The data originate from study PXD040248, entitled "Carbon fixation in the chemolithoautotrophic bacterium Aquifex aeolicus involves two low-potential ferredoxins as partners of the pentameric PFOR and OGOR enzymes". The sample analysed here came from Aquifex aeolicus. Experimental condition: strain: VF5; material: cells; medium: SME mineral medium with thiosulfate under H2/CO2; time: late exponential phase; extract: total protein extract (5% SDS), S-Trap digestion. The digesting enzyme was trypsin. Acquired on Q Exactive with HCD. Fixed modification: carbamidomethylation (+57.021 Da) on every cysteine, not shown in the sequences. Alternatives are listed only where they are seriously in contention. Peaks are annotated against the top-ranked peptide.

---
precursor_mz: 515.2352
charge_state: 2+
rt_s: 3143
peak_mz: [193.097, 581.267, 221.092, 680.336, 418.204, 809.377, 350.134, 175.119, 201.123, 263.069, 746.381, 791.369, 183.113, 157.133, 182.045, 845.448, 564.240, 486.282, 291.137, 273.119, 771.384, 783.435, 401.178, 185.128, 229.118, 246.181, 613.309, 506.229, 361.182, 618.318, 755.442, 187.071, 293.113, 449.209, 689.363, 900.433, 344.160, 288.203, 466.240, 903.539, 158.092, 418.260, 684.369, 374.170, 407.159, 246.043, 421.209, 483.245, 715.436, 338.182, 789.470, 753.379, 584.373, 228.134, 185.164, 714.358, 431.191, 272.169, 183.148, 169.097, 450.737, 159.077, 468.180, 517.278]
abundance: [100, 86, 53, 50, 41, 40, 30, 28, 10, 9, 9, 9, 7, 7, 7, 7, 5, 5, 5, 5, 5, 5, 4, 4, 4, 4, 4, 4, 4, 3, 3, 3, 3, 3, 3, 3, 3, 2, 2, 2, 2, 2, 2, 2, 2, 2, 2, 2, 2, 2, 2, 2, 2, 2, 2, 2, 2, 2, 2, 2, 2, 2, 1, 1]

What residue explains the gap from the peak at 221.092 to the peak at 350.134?
Observed 129.042, residue mass 129.043, matched to glutamate (E).

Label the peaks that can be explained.
  158.09 y1-NH3
  159.08 int. AD-CO
  175.12 y1
  187.07 int. AD
  193.10 a2
  201.12 int. EV-CO
  221.09 b2
  229.12 int. EV
  273.12 y2-NH3
  291.14 y5^2
  293.11 int. YE
  344.16 y3-NH3
  350.13 b3
  361.18 y3
  401.18 y4-NH3
  418.20 y4
  431.19 b4-H2O
  506.23 precursor-H2O^2
  564.24 y5-NH3
  581.27 y5
  680.34 y6
  791.37 y7-H2O
  809.38 y7

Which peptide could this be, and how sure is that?
GYEVYGADR 99%

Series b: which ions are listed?
b2 and b3.